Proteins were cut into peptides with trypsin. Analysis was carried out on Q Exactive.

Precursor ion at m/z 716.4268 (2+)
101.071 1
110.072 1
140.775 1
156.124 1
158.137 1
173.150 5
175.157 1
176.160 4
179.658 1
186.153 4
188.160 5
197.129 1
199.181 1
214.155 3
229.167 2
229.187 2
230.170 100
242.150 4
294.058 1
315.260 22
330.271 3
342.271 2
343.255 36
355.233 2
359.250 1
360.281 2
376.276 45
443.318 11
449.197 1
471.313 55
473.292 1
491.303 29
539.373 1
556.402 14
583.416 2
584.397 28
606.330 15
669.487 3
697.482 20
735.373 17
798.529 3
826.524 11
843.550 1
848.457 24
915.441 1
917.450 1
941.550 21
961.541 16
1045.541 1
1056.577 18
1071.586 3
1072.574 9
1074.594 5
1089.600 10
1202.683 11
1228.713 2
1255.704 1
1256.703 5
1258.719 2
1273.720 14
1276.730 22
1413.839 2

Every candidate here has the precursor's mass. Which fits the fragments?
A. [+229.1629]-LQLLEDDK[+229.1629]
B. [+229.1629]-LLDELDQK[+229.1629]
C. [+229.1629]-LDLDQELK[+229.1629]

Answer: A

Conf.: 99%
Peak annotations:
230.17 → tag ion
471.31 → b2
376.28 → y1
343.26 → b1
491.30 → y2
584.40 → b3
848.46 → y5
315.26 → a1
941.55 → b6
697.48 → b4
1056.58 → b7
735.37 → y4
961.54 → y6
606.33 → y3
556.40 → a3
826.52 → b5
443.32 → a2
1089.60 → y7
1072.57 → y7-NH3
242.15 → internal-QL
214.16 → internal-QL-CO
669.49 → a4
798.53 → a5
1071.59 → y7-H2O
355.23 → internal-QLL
359.25 → y1-NH3
473.29 → y2-H2O
101.07 → immonium Q